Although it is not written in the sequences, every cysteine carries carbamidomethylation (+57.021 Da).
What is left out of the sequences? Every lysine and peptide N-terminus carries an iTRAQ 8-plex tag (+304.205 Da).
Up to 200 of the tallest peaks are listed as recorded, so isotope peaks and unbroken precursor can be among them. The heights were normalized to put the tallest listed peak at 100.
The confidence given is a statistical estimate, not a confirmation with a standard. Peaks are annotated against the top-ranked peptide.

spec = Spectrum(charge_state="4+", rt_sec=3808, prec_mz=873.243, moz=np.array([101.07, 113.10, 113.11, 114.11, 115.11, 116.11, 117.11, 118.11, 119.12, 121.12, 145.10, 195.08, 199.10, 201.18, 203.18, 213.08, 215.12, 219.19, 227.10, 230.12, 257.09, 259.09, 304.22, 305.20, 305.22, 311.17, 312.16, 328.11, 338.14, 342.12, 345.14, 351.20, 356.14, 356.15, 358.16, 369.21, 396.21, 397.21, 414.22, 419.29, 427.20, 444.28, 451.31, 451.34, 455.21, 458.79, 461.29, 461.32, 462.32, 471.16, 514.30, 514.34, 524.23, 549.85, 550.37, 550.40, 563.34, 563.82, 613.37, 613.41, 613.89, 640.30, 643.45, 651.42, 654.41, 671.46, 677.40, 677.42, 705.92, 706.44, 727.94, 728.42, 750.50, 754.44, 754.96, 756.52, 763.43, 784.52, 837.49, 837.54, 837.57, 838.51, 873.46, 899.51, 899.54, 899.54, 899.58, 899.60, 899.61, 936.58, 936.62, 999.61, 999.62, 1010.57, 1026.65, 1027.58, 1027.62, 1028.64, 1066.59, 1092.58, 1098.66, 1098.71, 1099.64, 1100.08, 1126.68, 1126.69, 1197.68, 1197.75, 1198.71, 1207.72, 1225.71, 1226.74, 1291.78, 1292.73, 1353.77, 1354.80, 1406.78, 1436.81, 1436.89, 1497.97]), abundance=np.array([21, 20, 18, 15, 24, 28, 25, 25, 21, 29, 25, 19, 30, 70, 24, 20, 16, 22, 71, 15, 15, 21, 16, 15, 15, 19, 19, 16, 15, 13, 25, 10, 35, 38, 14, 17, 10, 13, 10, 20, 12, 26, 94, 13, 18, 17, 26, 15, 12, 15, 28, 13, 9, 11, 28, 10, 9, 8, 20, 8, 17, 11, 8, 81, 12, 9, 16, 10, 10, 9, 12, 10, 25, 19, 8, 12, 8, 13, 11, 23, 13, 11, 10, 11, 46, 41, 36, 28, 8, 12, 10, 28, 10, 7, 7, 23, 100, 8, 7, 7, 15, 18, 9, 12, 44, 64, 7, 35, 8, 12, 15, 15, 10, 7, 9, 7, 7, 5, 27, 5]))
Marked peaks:
451.31 → y1+
550.40 → y2+
651.42 → y3+
750.50 → y4+
837.54 → y5+
936.62 → y6+
1406.78 → y10+
461.32 → b1+
671.46 → b3+
784.52 → b4+
899.58 → b5+
1027.62 → b6+
1126.69 → b7+
677.42 → b9++
727.94 → b10++
1100.08 → b17++
1207.72 → b8-H2O+
1436.89 → b10-H2O+
754.44 → b11-H2O++
754.96 → b11-NH3++
643.45 → a3+
345.14 → internal-TQD
358.16 → internal-EEV
455.21 → internal-PEEV
101.07 → imm. Q
113.10 → tag reporter
113.11 → tag reporter
114.11 → tag reporter
115.11 → tag reporter
116.11 → tag reporter
117.11 → tag reporter
118.11 → tag reporter
119.12 → tag reporter
121.12 → tag reporter
Call: RPLIDQVVQTALSETQDPEEVSVTVK
Match probability: 99%
Could also be: n/a
PTMs: only the fixed ones
Calculated mass: 3488.9188 Da
Explained intensity: 37%
Bonds covered: 16 of 25
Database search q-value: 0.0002
Species: Rattus norvegicus
Residues the ladder does not order: P2-L3, V8-Q9, A11-Q16, P18-E20

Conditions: The sample under study is from Rattus norvegicus. Experimental condition: strain: Sprague-Dawley; material: whole brain tissue; time: 24 h after surgery; mixed groups: cecal ligation and puncture sepsis and sham surgery. Protease: trypsin. Spectra were acquired on TripleTOF 5600.